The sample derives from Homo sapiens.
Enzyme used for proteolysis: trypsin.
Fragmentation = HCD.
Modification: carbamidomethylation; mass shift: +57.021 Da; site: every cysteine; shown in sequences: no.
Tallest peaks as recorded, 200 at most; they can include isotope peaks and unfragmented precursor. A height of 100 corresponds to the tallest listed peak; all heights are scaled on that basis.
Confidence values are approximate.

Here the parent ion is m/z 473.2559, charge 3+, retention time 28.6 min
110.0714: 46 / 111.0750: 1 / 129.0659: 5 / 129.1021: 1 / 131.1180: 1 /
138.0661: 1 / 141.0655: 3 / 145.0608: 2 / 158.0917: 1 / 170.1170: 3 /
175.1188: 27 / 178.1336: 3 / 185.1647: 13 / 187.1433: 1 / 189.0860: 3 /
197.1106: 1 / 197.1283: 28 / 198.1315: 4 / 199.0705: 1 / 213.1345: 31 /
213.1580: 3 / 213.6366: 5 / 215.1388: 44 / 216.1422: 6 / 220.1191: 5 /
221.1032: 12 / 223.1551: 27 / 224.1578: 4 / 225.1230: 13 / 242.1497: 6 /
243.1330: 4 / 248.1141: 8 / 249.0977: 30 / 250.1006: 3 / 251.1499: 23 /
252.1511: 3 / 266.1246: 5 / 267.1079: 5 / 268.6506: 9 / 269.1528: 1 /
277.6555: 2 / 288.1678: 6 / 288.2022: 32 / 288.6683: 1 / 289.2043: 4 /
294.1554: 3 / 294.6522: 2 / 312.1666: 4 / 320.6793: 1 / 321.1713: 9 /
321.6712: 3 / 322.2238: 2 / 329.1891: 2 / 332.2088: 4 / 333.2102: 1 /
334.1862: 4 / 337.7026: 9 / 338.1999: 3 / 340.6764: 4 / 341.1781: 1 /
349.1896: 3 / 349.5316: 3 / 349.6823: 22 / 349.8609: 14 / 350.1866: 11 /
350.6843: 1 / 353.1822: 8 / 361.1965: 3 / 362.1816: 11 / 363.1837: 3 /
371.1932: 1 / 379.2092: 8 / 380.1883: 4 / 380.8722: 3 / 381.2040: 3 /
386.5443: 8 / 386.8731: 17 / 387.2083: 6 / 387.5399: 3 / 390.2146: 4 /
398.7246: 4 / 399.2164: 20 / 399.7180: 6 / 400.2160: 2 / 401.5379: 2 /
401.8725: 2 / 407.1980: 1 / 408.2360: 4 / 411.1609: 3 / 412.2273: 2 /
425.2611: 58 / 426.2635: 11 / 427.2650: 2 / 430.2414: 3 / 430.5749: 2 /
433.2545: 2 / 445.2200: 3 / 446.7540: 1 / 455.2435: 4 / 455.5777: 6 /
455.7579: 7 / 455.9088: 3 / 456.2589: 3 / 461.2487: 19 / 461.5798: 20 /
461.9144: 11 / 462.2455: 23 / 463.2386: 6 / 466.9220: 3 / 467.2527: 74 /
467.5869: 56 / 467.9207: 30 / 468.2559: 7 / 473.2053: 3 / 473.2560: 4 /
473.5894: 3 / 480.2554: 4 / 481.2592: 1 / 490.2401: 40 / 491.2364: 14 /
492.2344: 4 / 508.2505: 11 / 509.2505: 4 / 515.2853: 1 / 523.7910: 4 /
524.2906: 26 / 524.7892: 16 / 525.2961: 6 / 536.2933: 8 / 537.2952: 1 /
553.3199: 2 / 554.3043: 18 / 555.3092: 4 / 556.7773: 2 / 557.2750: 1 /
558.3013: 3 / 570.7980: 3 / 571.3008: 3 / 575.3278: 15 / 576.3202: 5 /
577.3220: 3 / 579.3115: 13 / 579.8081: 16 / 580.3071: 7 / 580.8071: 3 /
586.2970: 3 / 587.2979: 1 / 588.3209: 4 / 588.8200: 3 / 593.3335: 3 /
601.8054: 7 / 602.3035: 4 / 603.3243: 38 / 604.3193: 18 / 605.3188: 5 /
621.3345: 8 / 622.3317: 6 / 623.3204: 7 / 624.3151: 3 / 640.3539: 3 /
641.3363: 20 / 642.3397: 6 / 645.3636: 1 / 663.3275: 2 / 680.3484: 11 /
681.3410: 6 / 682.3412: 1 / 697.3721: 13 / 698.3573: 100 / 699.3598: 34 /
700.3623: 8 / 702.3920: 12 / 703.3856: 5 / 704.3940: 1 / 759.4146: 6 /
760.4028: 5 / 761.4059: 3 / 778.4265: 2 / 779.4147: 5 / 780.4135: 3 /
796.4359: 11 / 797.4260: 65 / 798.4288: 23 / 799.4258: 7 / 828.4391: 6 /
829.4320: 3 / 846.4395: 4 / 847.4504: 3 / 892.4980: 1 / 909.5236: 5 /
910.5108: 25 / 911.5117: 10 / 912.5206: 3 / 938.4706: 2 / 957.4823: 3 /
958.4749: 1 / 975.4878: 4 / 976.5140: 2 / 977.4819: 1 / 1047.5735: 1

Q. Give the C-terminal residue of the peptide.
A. Arginine (R).

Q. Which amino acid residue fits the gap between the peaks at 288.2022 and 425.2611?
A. Measured gap 137.0589 versus residue mass 137.0589: a match to histidine (H).

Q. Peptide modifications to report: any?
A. Yes, specifically deamidation on Q9.

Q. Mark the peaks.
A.
ion	m/z
y1	175.12
y2	288.20
y3	425.26
y3++	213.13
y4	554.30
y4++	277.66
y5	641.34
y5++	321.17
y6	698.36
y6++	349.68
y7	797.43
y7++	399.22
y8	910.51
y8++	455.76
y9	1047.57
y9++	524.29
y9+++	349.86
y10++	588.32
y11+++	430.24
b2	243.13
b3	371.19
b4	508.25
b5	621.33
y1-NH3	158.09
y3-NH3	408.24
y4-H2O	536.29
y5-H2O	623.32
y5-NH3	624.32
y5-H2O++	312.17
y6-H2O	680.35
y6-H2O++	340.68
y7-H2O	779.41
y7-H2O++	390.21
y8-H2O	892.50
y8-H2O++	446.75
y9-H2O++	515.29
y10-H2O++	579.31
y10-NH3++	579.81
b2-H2O	225.12
b3-H2O	353.18
b4-H2O	490.24
b5-H2O	603.32
b6-H2O	702.39
b7-H2O	759.41
b7-NH3	760.40
b8-H2O	846.44
b9-H2O	975.49
b10-H2O++	556.78
a2	215.14
a4	480.26
precursor-H2O+++	467.25
precursor+++	473.26
internal-GS	145.06
internal-IV-CO	185.16
internal-IV	213.16
internal-HI-CO	223.16
internal-LQ	242.15
internal-HI	251.15
internal-QH	266.12
internal-Q[Deamidated]H	267.11
internal-LQH	379.21
internal-GSQ[Deamidated]H	411.16
immonium H	110.07
immonium H isotope	111.08
y3++ isotope	213.64
a2 isotope	216.14
internal-HI-CO isotope	224.16
internal-HI isotope	252.15
y2 isotope	289.20
y5++ isotope	321.67
y6-H2O++ isotope	341.18
y6++ isotope	350.19
y7++ isotope	399.72
y7++ 2nd isotope	400.22
y3 isotope	426.26
y3 2nd isotope	427.27
y11+++ isotope	430.57
y8++ isotope	456.26
precursor-H2O+++ isotope	467.59
precursor-H2O+++ 2nd isotope	467.92
precursor-H2O+++ 3rd isotope	468.26
precursor+++ isotope	473.59
a4 isotope	481.26
b4 isotope	509.25
y9++ isotope	524.79
y4-H2O isotope	537.30
y4 isotope	555.31
b10-H2O++ isotope	557.28
y10-NH3++ isotope	580.31
y10-NH3++ 2nd isotope	580.81
y10++ isotope	588.82
y5 isotope	642.34
y6 isotope	699.36
y6 2nd isotope	700.36
b7-NH3 isotope	761.41
y7-H2O isotope	780.41
y7 isotope	798.43
y7 2nd isotope	799.43
b8-H2O isotope	847.45
y8 isotope	911.51
y8 2nd isotope	912.52

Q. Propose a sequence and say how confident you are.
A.
  ELQHIVGSQ[Deamidated]HIR (secure, 99%)